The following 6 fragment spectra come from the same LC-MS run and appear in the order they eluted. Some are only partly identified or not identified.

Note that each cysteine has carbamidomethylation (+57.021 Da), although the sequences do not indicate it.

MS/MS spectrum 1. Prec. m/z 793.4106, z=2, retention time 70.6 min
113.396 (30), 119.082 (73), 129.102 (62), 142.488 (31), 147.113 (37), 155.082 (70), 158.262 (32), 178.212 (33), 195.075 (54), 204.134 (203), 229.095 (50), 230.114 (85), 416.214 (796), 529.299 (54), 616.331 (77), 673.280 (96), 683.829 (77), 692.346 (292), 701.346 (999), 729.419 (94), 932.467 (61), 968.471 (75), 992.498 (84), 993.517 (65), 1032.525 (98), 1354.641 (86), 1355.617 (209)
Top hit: LAPGSQTSDLSLPDGK, probability 99%
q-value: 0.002
Peaks accounted for: 129.102 [y1-18], 147.113 [y1], 155.082 [int(PG)], 204.134 [y2], 230.114 [int(QT)], 416.214 [y4], 529.299 [y5], 616.331 [y6], 692.346 [y14-18^2], 701.346 [y14^2], 729.419 [y7], 1032.525 [y10]

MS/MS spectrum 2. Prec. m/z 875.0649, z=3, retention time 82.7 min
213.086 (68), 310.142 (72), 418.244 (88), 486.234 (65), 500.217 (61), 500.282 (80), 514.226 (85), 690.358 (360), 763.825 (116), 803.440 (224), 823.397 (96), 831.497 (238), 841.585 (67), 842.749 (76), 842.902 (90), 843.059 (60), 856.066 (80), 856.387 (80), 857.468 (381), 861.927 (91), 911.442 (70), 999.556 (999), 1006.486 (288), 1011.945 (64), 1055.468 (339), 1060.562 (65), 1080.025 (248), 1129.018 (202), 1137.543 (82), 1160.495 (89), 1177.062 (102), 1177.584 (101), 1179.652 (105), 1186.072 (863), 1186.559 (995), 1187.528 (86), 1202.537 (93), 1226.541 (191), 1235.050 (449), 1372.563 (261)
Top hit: GPPDFSSDEEREPT(+79.97)PVLGSGASVGR, probability 65%; or GPPDFSS(+79.97)DEEREPTPVLGSGASVGR, probability 15%; or GPPDFS(+79.97)SDEEREPTPVLGSGASVGR, probability 5%
Peaks accounted for (first sequence): 213.086 [int(PD)], 310.142 [int(PPD)], 418.244 [y4], 486.234 [a5], 500.282 [y11^2], 514.226 [b5], 690.358 [y8], 763.825 [b14-98^2], 803.440 [y9], 861.927 [y17-98^2], 999.556 [y11], 1006.486 [y20-98^2], 1011.945 [y19^2], 1055.468 [y20^2], 1080.025 [y21-98^2], 1129.018 [y21^2], 1137.543 [y22-98^2], 1179.652 [y13-98], 1186.072 [y23-98^2], 1187.528 [b23-18^2], 1226.541 [y23-17^2], 1235.050 [y23^2]

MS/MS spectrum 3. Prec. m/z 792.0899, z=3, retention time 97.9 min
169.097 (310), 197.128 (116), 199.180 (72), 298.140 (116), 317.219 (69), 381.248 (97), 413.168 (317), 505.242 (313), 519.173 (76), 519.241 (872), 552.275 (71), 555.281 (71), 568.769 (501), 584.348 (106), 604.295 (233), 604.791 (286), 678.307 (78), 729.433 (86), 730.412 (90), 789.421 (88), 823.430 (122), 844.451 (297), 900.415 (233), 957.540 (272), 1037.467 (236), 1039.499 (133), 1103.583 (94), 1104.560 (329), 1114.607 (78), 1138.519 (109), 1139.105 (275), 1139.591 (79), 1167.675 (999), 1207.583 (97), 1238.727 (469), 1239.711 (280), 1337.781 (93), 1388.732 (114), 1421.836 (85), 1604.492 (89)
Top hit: PAEDLCTLHVAPILDNQAVAVK, probability 99%
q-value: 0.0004
Peaks accounted for: 169.097 [b2], 298.140 [b3], 317.219 [y3], 381.248 [int(VAPI)], 413.168 [b4], 519.241 [b9^2], 568.769 [b10^2], 584.348 [y11^2], 604.295 [b11^2], 729.433 [y7], 823.430 [b15^2], 844.451 [y8], 900.415 [b8], 957.540 [y9], 1037.467 [b9], 1103.583 [y20^2], 1139.105 [y21^2], 1167.675 [y11], 1207.583 [b11], 1238.727 [y12], 1337.781 [y13]

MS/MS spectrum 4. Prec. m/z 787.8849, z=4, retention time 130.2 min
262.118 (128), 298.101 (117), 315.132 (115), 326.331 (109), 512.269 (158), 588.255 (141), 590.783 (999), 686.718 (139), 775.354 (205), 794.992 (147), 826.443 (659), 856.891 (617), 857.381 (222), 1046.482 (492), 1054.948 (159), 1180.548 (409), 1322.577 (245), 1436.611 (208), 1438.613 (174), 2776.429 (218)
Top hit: VTGPPIFNPVAN(+0.98)EVYLNFESSTHCLADR, probability 50%; or VTGPPIFNPVANEVYLNFESSTHCLADR picked at isotope +1, probability 30%; or VTGPPIFN(+0.98)PVANEVYLNFESSTHCLADR, probability 5%
Peaks accounted for (first sequence): 262.118 [int(FN)], 588.255 [y10^2], 775.354 [y13^2], 826.443 [b8], 856.891 [y14^2], 1046.482 [y9], 1322.577 [y11], 1436.611 [y12]

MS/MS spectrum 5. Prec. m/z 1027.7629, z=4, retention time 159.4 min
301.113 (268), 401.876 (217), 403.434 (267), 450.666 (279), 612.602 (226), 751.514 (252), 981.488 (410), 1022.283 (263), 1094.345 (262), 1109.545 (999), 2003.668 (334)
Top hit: GDQIGSYFGSVLCSVDVDKDTITDVLLVGAPTYMNDLK picked at isotope +2, probability 60%
Peaks accounted for: 301.113 [b3], 981.488 [y8], 1109.545 [y10]

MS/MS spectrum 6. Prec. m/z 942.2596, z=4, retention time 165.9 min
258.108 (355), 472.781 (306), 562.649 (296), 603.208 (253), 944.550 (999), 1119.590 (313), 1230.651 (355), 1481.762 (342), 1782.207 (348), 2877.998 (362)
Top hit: DAAVMAFGSILEGPEPNQLKPLVIQAMPTLIELMK picked at isotope +1, probability 55%
Peaks accounted for: 258.108 [b3], 472.781 [y8^2], 944.550 [y8]

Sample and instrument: Sample organism: Mus musculus. Ten commonly used mouse syngeneic tumor models were characterised by proteomics, alongside genomics and transcriptomics, to compare them with human tumors for immuno-oncology model selection. Cells grown in vitro and tumors grown in immunocompetent strain-matched mice were split into membrane-enriched and soluble fractions. These runs are membrane fractions, one per model. Lysis in 100 mM sodium carbonate; 20,000 g pellet as membrane fraction solubilised in RIPA; FASP digestion with trypsin/LysC; nano-LC C18 EASY-Spray column on Q Exactive, label-free (LFQ). Proteins were cut into peptides with trypsin. Instrument used: Q Exactive. Fragmentation used: HCD.